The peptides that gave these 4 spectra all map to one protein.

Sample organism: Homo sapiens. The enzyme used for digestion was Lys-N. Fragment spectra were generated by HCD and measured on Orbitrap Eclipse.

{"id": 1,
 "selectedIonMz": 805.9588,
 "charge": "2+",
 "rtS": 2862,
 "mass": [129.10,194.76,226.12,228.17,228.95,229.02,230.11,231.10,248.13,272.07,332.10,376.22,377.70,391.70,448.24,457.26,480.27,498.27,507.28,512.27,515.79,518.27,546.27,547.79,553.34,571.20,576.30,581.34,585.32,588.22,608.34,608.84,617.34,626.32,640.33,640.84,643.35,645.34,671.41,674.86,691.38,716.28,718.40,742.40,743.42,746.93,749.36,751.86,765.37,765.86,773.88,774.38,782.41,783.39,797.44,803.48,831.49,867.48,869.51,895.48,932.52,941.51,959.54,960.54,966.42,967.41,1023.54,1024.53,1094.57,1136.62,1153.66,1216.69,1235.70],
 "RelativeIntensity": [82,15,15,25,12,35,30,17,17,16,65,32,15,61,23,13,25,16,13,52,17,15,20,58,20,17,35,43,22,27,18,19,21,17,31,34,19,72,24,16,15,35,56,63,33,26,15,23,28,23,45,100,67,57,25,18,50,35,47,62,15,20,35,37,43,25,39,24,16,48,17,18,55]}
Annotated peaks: b2-H2O at 226.12; y2-H2O at 230.11; y2-NH3 at 231.10; y2 at 248.13; y3 at 376.22; b6-NH3 at 626.32; b6 at 643.35; y6 at 671.41; b7 at 742.40; prec-NH3++ at 797.44; y8 at 869.51; b11 at 1136.62; y11 at 1153.66; b12 at 1235.70
Top candidate: KDLTGQVPTPVVKQT
Match probability: 0.99
Lower-ranked matches: none

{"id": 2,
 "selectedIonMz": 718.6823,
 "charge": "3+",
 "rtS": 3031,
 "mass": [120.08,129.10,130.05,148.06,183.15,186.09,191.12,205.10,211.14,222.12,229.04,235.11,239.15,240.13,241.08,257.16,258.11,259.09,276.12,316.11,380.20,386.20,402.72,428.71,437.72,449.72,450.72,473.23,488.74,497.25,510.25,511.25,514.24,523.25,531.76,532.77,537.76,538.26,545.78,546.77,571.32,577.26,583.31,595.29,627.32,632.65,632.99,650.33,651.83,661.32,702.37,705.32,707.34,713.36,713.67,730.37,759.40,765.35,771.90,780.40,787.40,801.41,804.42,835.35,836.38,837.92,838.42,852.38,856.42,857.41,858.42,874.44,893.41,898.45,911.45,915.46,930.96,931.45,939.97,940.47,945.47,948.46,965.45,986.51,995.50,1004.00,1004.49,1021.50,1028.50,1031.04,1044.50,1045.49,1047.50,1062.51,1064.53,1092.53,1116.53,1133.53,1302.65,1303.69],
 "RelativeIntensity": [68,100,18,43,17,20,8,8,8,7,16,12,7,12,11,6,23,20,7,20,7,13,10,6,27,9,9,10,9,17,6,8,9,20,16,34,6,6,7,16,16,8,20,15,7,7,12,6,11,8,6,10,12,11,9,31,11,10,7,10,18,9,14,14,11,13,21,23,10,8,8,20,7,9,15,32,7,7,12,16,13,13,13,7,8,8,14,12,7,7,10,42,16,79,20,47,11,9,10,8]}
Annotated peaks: b2-H2O++ at 120.08; y1-H2O at 130.05; y1 at 148.06; int PI-CO at 183.15; int GQ at 186.09; int FG at 205.10; int PI at 211.14; b2-H2O at 239.15; b2-NH3 at 240.13; b2 at 257.16; y2-H2O at 258.11; y2-NH3 at 259.09; y2 at 276.12; y3-NH3 at 316.11; b7++ at 380.20; b3 at 386.20; b8-H2O++ at 428.71; b8++ at 437.72; b9++ at 511.25; y9-NH3++ at 523.25; y9++ at 531.76; b10-H2O++ at 537.76; b10-NH3++ at 538.26; b10++ at 546.77; b5 at 571.32; int PIKED at 583.31; b11++ at 595.29; b12++ at 651.83; int PIKEDF at 730.37; b7 at 759.40; b14-NH3++ at 771.90; b14++ at 780.40; y7-NH3 at 835.35; b15++ at 837.92; b15++ M+1 at 838.42; y7 at 852.38; y15++ at 856.42; b8-NH3 at 857.41; b8 at 874.44; b16++ at 911.45; b17-H2O++ at 930.96; b17-NH3++ at 931.45; b17++ at 939.97; b17++ M+1 at 940.47; y8 at 965.45; b18-NH3++ at 995.50; b18++ at 1004.00; b18++ M+1 at 1004.49; b9 at 1021.50; y9-H2O at 1044.50; y9-NH3 at 1045.49; y9 at 1062.51; a10 at 1064.53; b10 at 1092.53; y10-NH3 at 1116.53; y10 at 1133.53; b12 at 1302.65
Top candidate: KQEGKSTDFAPIKEDFGQE
Match probability: 0.99
Lower-ranked matches: none

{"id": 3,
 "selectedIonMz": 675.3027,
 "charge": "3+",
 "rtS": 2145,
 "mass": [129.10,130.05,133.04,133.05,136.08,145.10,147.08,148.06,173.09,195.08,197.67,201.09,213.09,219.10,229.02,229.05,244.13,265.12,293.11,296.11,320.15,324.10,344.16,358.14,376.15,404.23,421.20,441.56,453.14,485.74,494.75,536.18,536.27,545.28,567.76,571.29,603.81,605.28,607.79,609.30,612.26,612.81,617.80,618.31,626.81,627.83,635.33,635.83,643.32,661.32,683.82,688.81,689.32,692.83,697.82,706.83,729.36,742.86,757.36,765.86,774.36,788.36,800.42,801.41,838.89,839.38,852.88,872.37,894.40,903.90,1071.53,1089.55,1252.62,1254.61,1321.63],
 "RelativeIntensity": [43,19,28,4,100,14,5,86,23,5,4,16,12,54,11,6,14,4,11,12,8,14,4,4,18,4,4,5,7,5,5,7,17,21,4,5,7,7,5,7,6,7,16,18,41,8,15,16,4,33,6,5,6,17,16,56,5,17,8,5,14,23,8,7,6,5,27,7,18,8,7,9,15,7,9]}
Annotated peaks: y1-H2O at 130.05; imm. C(cam) at 133.04; imm. Y at 136.08; int TA-CO at 145.10; y1 at 148.06; int TA at 173.09; y2-H2O at 201.09; int PD at 213.09; y2 at 219.10; int TY at 265.12; int YE at 293.11; int YC[+57.0215]-CO at 296.11; y3 at 320.15; int YC[+57.0215] at 324.10; int C[+57.0215]YE at 453.14; b9++ at 494.75; b10-H2O++ at 536.27; b10++ at 545.28; y5 at 612.26; b11-H2O++ at 617.80; b11-NH3++ at 618.31; b11++ at 626.81; b12-H2O++ at 697.82; b12++ at 706.83; b13++ at 788.36; b7 at 800.42; b14++ at 852.88; b15-H2O++ at 894.40; b10-H2O at 1071.53; b10 at 1089.55; b11 at 1252.62
Top candidate: KTTRTPDTSTYC[+57.0215]YETAE
Match probability: 0.99
Lower-ranked matches: none

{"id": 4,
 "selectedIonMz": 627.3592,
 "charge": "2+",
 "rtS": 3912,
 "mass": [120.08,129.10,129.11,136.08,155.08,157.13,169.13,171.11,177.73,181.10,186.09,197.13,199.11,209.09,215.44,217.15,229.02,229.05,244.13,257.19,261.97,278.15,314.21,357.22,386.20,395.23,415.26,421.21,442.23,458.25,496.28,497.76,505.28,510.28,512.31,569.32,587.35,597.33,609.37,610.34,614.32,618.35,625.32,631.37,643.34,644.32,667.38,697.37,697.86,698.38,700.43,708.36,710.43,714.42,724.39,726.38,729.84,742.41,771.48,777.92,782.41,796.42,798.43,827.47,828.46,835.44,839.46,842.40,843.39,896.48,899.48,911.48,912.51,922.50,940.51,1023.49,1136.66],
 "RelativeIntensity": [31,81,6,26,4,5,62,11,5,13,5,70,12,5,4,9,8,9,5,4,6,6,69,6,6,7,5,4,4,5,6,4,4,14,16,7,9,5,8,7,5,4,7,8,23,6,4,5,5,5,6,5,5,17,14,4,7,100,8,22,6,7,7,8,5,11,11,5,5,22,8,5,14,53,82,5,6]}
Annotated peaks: y2 at 217.15; b2 at 244.13; y3 at 314.21; b3 at 357.22; int TGQV at 386.20; int VPTP at 395.23; y4 at 415.26; b4 at 458.25; b10-H2O++ at 510.28; y5 at 512.31; prec-H2O++ at 618.35; b6-H2O at 625.32; b6 at 643.34; a7 at 714.42; b7-H2O at 724.39; b7 at 742.41; b8 at 839.46; a9 at 912.51; b9-H2O at 922.50; b9 at 940.51
Top candidate: KDLTGQVPTPVV
Match probability: 0.99
Lower-ranked matches: none

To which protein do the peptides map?
Microtubule-associated protein 1B (MAP1B, P46821).